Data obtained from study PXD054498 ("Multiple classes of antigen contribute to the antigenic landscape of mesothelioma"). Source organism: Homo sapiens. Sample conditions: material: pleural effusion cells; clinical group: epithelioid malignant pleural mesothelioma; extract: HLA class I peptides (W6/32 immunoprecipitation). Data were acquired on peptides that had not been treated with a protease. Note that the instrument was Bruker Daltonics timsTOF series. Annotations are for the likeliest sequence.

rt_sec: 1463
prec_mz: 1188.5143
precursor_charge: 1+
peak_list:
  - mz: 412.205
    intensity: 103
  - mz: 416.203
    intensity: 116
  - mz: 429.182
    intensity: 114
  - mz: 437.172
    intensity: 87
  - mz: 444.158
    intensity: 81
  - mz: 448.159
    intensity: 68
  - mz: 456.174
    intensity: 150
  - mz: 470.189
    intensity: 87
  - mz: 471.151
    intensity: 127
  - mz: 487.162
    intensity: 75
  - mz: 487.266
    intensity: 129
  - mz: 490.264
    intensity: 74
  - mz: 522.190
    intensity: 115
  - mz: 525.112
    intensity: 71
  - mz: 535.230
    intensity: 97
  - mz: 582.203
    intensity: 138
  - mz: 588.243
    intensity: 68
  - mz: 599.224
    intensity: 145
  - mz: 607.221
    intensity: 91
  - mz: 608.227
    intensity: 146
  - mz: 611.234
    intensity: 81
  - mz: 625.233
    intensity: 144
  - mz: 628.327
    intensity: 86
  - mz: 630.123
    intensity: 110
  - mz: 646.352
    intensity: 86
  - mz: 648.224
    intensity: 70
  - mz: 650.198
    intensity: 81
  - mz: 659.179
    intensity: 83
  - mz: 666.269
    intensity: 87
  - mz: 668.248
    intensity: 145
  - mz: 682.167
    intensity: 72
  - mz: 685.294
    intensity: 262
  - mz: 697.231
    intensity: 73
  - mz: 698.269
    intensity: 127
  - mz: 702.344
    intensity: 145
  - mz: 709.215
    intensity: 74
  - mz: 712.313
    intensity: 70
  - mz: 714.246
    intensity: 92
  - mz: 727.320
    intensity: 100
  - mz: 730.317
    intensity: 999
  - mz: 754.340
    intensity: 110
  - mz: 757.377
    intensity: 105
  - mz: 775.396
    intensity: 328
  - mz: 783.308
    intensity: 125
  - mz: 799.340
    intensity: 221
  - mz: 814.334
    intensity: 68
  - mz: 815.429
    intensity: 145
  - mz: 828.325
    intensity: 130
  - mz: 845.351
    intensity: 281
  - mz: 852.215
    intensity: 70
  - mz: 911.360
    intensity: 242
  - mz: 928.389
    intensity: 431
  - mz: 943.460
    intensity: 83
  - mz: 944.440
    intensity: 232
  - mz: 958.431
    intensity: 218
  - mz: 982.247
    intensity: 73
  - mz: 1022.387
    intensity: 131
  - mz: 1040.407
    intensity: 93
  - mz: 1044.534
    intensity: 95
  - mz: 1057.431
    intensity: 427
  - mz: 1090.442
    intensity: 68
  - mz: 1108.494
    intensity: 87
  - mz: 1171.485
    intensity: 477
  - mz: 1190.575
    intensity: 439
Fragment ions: 730.317: y6, 845.351: y7 +D, 958.431: y8 +I, 685.294: b6, 799.340: b7 +N, 928.389: b8 +E, 1057.431: b9 +E, 712.313: y6-H2O, 828.325: y7-NH3, 911.360: b8-NH3, 1040.407: b9-NH3, 1171.485: precursor-NH3, 456.174: int DPEN, 470.189: int PENE, 599.224: int PENEE
Proposed peptide: TEIDPENEEL
Estimated probability: 0.99
Molecular formula: C49H77N11O23 | Calculated monoisotopic mass: 1187.5194 Da | Mass error: -10.4 ppm | Explained intensity: 43% | Bonds covered: 7 of 9 | From protein: A-kinase anchor protein 9 (AKAP9, Q99996) | Species: Homo sapiens | Observed mass: 1187.507 Da